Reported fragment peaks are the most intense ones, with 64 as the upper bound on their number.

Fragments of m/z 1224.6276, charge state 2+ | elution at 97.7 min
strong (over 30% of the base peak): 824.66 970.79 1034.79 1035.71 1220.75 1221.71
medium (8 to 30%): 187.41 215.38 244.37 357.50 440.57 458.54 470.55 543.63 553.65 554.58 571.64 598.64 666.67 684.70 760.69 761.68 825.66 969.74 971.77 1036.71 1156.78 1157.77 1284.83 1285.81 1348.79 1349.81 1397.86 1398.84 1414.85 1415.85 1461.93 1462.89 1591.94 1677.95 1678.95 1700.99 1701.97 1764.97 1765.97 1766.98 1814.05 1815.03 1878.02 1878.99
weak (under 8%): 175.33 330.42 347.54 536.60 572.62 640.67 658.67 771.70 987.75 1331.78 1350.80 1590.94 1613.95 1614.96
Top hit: TIDQILSSELQWPLPEM(ox)YLR
Posterior probability: 99%
Modified residues: oxidation on M17; Molecular formula: C111H174N26O34S; Calculated mass: 2447.2406 Da; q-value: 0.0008; Observed mass: 2447.241 Da; Residues the ladder does not order: T1-I2, P13-L14, P15-E16, M17-L19
Peak annotations:
175.33: y1
598.64: y4
824.66: y6
1034.79: y8
1220.75: y9
1348.79: y10
1461.93: y11
1590.94: y12
1677.95: y13
1764.97: y14
1878.02: y15
215.38: b2
330.42: b3
458.54: b4
571.64: b5
684.70: b6
771.70: b7
987.75: b9
1414.85: b12
1331.78: y10-NH3
440.57: b4-H2O
553.65: b5-H2O
666.67: b6-H2O
969.74: b9-H2O
970.79: b9-NH3
1397.86: b12-NH3
187.41: a2
543.63: a5
572.62: b5+i
825.66: y6+i
971.77: b9-NH3+i
1035.71: y8+i
1221.71: y9+i
1349.81: y10+i
1398.84: b12-NH3+i
1415.85: b12+i
1462.89: y11+i
1591.94: y12+i
1678.95: y13+i
1765.97: y14+i
1878.99: y15+i

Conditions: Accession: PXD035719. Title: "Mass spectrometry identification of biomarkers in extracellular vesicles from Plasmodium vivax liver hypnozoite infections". For digestion, trypsin was used. The spectra come from Orbitrap Fusion Lumos, and fragmentation was by HCD. The fragment scans are low resolution (about ±0.5 m/z).